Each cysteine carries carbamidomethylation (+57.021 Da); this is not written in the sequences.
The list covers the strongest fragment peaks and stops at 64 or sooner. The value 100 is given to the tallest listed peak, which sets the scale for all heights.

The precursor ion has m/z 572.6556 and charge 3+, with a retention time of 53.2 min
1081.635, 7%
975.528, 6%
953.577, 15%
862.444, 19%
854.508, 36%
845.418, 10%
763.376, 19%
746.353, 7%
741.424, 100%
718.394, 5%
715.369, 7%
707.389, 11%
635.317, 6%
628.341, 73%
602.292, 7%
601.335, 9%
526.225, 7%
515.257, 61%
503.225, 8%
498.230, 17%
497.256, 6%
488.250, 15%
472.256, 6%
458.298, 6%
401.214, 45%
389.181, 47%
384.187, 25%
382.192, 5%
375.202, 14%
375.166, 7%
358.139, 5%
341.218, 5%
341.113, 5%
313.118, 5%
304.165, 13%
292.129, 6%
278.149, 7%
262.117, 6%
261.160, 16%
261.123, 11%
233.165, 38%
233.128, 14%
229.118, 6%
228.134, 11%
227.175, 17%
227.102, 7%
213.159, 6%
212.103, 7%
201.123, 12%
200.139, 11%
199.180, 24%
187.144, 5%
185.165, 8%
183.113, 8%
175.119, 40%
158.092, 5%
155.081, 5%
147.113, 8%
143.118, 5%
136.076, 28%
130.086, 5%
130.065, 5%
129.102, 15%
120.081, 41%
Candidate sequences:
1. LFNPYQVILINPER (confidence 0.99)
Modified residues: none | Calculated monoisotopic mass: 1714.9406 Da | Precursor error: +2.5 ppm | From protein: Extracellular tungstate binding protein (tupA, B6EKR3) | Position in protein: 219-232 | Protein's organism: Aliivibrio salmonicida | Neutral mass: 1714.945 Da | Stretches of unproven order: L1-F2
Marked peaks: [(120.08, "immonium F"), (136.08, "immonium Y"), (158.09, "y1-17"), (175.12, "y1"), (185.17, "int. VI-28"), (199.18, "int. IL-28"), (200.14, "int. QV-28"), (212.10, "int. NP"), (213.16, "int. VI"), (227.10, "int. PE"), (227.18, "int. IL"), (228.13, "int. QV"), (233.13, "int. PY-28"), (233.17, "a2"), (261.12, "int. PY"), (261.16, "b2"), (262.12, "int. FN"), (292.13, "int. YQ"), (304.17, "y2"), (341.22, "int. QVI"), (375.17, "int. NPY"), (375.20, "b3"), (384.19, "y3-17"), (389.18, "int. PYQ"), (401.21, "y3"), (472.26, "b4"), (488.25, "int. PYQV"), (498.23, "y4-17"), (503.23, "int. NPYQ"), (515.26, "y4"), (601.34, "int. PYQVI"), (628.34, "y5"), (635.32, "b5"), (741.42, "y6"), (746.35, "b6-17"), (763.38, "b6"), (845.42, "b7-17"), (854.51, "y7"), (862.44, "b7"), (953.58, "y8"), (975.53, "b8"), (1081.64, "y9")]

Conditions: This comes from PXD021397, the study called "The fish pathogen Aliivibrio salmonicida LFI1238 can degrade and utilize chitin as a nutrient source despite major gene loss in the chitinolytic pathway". The sample was taken from Aliivibrio salmonicida LFI1238. Conditions of this sample: strain: LFI1238; medium: minimal medium with 1% beta-chitin as sole carbon source; time: mid-exponential phase. Protease: trypsin. The measurements used Q Exactive as the mass spectrometer and HCD for fragmentation.